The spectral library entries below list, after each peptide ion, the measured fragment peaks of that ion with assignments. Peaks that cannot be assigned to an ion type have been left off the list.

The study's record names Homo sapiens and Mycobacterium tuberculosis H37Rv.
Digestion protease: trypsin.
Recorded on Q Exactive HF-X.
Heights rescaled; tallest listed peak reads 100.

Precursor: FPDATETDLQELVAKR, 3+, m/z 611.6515
101.071|20 = Q immonium
102.055|17 = E immonium
120.081|100 = F immonium
143.118|11 = VA-CO internal
171.113|8 = VA internal
175.119|37 = y1
185.092|12 = PD-CO internal
185.165|30 = LV-CO internal
213.087|30 = PD internal
213.160|11 = LV internal
217.133|20 = a2
242.150|11 = LQ internal
245.128|9 = b2
258.108|7 = QE internal
284.124|12 = PDA internal
303.213|7 = y2
360.155|10 = b3
374.251|27 = y3
413.251|7 = y7-H2O++
473.319|34 = y4
478.798|7 = y8++
562.628|18 = y15+++
586.403|30 = y5
701.881|8 = y12++
715.446|40 = y6
737.396|15 = y13++
794.913|17 = y14++
826.479|9 = y7-NH3
843.509|24 = y7
877.355|31 = b8
956.588|8 = y8
1172.661|13 = y10
Match probability: 99%

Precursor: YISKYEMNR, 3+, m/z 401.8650
102.055|2 = E immonium
104.053|1 = M immonium
112.087|1 = R-NH3 immonium
136.075|100 = Y immonium
158.092|1 = y1-NH3
173.128|3 = IS-CO internal
175.119|9 = y1
198.123|4 = SK-H2O internal
201.123|2 = IS internal
216.134|16 = SK internal
249.159|23 = a2
272.135|3 = y2-NH3
277.155|1 = b2
289.161|4 = y2
293.113|2 = YE internal
361.186|2 = SKY-H2O internal
379.198|3 = SKY internal
412.192|3 = y6-NH3++
420.201|12 = y3
455.215|1 = y7-H2O++
464.220|14 = y7++
492.281|1 = b4
520.761|4 = y8++
531.234|1 = y4-H2O
549.244|19 = y4
694.300|2 = y5-H2O
695.283|3 = y5-NH3
712.307|61 = y5
840.404|5 = y6
927.434|6 = y7
Match probability: 99%

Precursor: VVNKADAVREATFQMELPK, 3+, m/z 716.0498
101.071|6 = Q immonium
102.055|6 = E immonium
120.081|32 = F immonium
129.102|83 = y1-H2O
130.086|16 = y1-NH3
147.113|33 = y1
171.149|37 = a2
199.144|16 = b2
226.155|20 = y2-H2O
244.165|100 = y2
357.249|11 = y3
650.004|6 = y17+++
666.339|6 = y11-H2O++
760.402|8 = y13++
765.408|8 = b14++
817.914|10 = y14++
853.432|25 = y15++
895.448|6 = b16++
917.480|8 = y16++
974.501|20 = y17++
Match probability: 99%